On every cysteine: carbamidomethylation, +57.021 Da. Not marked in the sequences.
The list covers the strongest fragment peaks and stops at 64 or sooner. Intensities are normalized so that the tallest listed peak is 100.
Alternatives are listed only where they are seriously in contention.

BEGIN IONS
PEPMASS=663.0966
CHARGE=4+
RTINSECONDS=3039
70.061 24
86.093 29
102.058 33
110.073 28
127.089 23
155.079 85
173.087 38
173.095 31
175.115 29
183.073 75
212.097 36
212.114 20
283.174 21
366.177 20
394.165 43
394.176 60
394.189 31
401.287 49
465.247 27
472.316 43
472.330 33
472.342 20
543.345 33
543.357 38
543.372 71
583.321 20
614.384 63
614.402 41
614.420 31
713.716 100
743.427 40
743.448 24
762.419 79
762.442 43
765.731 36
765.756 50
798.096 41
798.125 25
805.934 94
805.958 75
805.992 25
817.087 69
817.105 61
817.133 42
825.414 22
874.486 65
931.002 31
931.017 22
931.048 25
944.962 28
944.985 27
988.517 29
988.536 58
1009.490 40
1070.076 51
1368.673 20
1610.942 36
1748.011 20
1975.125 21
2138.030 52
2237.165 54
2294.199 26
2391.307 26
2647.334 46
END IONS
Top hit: EAGPGVYDIHSPRIPSTEEAAALLR
ID confidence: confident
Alternatives: n/a
Modifications: none
Monoisotopic mass: 2648.3558 Da
Share of listed intensity explained: 40%
Backbone bonds with an ion: 14 of 24
Protein match: 5-methyltetrahydropteroyltriglutamate--homocysteine methyltransferase (metE, A0ABN8VG45)
Protein positions: 700-724
Species: Streptomyces globisporus
Observed mass: 2648.357 Da
Residues whose order the peaks leave open: E1-A2, G5-V6, P12-E18, L23-R25
Explained peaks:
- 401.287: y3
- 472.330: y4
- 543.357: y5
- 614.402: y6
- 743.448: y7
- 762.442: y14^2+
- 805.958: y15^2+
- 874.486: y16^2+
- 583.321: y16^3+
- 931.017: y17^2+
- 988.536: y18^2+
- 1070.076: y19^2+
- 713.716: y19^3+
- 765.731: y21^3+
- 798.096: y22^3+
- 817.105: y23^3+
- 183.073: b2-H2O
- 394.176: b5-H2O
- 944.962: b18-H2O^2+
- 1009.490: b19-H2O^2+
- 173.095: a2
- 366.177: internal DIH
- 110.073: immonium H

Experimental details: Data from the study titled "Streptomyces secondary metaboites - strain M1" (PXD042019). Organism(s): Streptomyces globisporus. Sample conditions: strain: M1 (rhizosphere isolate); material: mycelium (intracellular proteins); time: 3 days; extract: tryptic/Lys-C peptides of TCA-precipitated protein. Protease: trypsin. The instrument was TripleTOF 5600.